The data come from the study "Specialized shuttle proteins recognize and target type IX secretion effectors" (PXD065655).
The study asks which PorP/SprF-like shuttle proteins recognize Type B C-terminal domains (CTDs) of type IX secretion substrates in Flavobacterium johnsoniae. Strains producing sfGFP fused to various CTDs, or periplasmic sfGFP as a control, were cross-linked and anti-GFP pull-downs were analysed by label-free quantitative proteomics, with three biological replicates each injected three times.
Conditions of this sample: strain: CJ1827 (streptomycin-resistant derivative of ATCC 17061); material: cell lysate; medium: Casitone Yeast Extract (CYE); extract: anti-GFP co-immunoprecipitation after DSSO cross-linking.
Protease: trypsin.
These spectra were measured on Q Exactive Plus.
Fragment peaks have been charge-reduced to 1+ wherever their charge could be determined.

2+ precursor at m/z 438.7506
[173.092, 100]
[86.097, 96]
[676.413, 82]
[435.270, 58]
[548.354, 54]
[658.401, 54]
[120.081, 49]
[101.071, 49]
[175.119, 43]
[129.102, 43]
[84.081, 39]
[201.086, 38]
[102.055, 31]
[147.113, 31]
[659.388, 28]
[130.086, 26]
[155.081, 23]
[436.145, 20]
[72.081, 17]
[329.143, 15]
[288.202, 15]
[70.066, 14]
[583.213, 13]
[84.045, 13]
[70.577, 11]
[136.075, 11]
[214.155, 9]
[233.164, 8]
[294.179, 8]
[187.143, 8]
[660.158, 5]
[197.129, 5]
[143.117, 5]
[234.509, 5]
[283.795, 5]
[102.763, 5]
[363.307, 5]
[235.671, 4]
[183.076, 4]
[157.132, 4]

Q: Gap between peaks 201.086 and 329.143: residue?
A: The gap comes to 128.057. The residue that fits is glutamine (Q), residue mass 128.059.

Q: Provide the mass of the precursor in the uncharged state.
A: In daltons, 875.487, from (m/z − 1.00728) × 2.

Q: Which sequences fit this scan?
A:
#1 AEQIFLR (0.99)

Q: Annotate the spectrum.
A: 175.119 (y1) | 288.202 (y2) | 435.270 (y3) | 548.354 (y4) | 676.413 (y5) | 201.086 (b2) | 329.143 (b3) | 659.388 (y5-17) | 183.076 (b2-18) | 173.092 (a2) | 84.045 (immonium E-18) | 86.097 (immonium L/I) | 101.071 (immonium Q) | 102.055 (immonium E) | 120.081 (immonium F)

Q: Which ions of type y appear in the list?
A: y1, y2, y3, y4 and y5.